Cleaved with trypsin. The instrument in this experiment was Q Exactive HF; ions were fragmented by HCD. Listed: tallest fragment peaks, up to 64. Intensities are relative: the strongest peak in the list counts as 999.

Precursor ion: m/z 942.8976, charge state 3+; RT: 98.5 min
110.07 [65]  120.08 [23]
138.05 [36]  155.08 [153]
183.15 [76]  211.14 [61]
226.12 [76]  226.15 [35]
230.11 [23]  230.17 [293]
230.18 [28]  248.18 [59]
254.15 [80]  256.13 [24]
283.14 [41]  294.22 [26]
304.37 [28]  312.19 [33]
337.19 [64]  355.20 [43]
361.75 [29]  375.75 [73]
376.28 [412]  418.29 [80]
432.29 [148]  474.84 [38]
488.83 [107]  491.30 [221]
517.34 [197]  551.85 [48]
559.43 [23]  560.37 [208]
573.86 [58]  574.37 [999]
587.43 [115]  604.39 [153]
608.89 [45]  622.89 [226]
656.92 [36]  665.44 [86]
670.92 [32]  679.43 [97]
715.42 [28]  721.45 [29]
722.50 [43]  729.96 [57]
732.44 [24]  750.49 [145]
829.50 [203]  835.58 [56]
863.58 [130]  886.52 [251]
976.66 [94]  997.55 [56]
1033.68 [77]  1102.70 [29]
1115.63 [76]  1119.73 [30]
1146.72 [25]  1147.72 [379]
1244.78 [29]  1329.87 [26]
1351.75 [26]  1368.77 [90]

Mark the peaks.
{"376.28": "y1 +K(tmt)", "491.30": "y2 +D", "604.39": "y3 +I", "732.44": "y4 +Q", "829.50": "y5 +P", "886.52": "y6 +G", "1115.63": "y8 +TQ", "1368.77": "y11 +PGV", "587.43": "b1 +(tmt)-K(tmt)", "294.22": "b1^2", "750.49": "b2 +Y", "375.75": "b2^2", "863.58": "b3 +I", "432.29": "b3^2", "976.66": "b4 +L", "488.83": "b4^2", "1033.68": "b5 +G", "517.34": "b5^2", "1147.72": "b6 +N", "574.37": "b6^2", "1244.78": "b7 +P", "622.89": "b7^2", "679.43": "b8^2 +L", "729.96": "b9^2 +T", "715.42": "y4-NH3", "997.55": "y7-NH3", "1351.75": "y11-NH3", "670.92": "b8-NH3^2", "721.45": "b9-NH3^2", "559.43": "a1", "722.50": "a2", "835.58": "a3", "1119.73": "a6", "155.08": "int PG", "183.15": "int PL-CO", "211.14": "int PL", "226.12": "int PQ", "230.11": "int TQ", "254.15": "int PGV", "256.13": "int TPG", "283.14": "int QGP", "312.19": "int PLT", "355.20": "int TPGV", "230.17": "tag ion"}

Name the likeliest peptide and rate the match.
(tmt)-K(tmt)YILGNPLTPGVTQGPQIDK(tmt)
Confidence: confident, 99%